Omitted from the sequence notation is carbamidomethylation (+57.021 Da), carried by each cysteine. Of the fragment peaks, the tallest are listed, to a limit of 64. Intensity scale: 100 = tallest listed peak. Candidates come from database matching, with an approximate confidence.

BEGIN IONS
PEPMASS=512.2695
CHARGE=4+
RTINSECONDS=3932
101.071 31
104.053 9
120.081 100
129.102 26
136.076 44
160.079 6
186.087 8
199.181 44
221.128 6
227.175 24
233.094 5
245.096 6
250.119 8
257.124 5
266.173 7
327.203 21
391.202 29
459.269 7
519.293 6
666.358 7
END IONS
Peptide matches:
- LIMTFQNYGQALFKPM(+15.99)K (confidence 0.90)
Elemental formula: C95H148N22O24S2 | Bonds covered: 5 of 16 | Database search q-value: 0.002 | Protein match: Extracellular serine/threonine protein kinase FAM20C (FAM20C, Q8IXL6) | Protein positions: 272-288 | Species: Homo sapiens
Annotated peaks: {"y3": 391.20, "y4": 519.29, "y5": 666.36, "b2": 227.18, "b4": 459.27, "y1-H2O": 129.10, "y3-CH4SO": 327.20, "a2": 199.18, "internal GQ": 186.09, "internal MT": 233.09, "internal PM(+15.99)": 245.10, "internal GQA": 257.12, "imm. Q": 101.07, "imm. M": 104.05, "imm. F": 120.08, "imm. Y": 136.08}

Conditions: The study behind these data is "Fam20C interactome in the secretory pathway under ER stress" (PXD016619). The origin of the sample is Homo sapiens. The sample: strain: HepG2; material: cells; genotype: FLAG-tagged Fam20C overexpression; extract: anti-FLAG immunoprecipitation, in-gel digest. Digestion: trypsin. Fragment spectra were generated by HCD and measured on Q Exactive.